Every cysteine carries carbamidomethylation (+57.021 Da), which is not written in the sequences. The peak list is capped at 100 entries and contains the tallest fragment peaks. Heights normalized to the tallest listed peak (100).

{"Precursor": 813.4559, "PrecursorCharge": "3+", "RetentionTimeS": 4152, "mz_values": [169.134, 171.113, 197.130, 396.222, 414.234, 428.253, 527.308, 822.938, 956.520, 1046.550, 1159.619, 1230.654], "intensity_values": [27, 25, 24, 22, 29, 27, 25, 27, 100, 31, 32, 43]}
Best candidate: LGLSGVPVAAETIALHTIFELMR - 0.90
Mods: none
Calculated monoisotopic mass: 2437.3403 Da
Mass error: +2.3 ppm
Explained intensity: 88%
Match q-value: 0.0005
Residues whose order the peaks leave open: L1-G2, L3-G5, P7-A9, A10-I13, H16-R23
Peak assignments: 1046.55 -> y8, 1159.62 -> y9, 1230.65 -> y10, 822.94 -> y14++, 956.52 -> y17++, 171.11 -> b2, 428.25 -> b5, 527.31 -> b6, 169.13 -> VP-CO internal, 197.13 -> VP internal

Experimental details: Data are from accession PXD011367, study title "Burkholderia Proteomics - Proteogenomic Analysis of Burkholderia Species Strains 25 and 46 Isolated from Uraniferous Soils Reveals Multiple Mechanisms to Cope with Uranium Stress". Species: Burkholderia sp. H5.7(2011). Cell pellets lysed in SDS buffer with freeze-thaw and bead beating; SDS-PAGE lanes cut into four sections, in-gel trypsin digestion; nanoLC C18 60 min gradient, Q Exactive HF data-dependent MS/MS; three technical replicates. Recorded for this sample: strain: SRS-46; genome: SAMN08567954; material: cells; treatment: untreated (no uranium); dose: 0 µM uranium; time: 1 day; medium: 4 M medium with 0.04% yeast extract. Protease used: trypsin.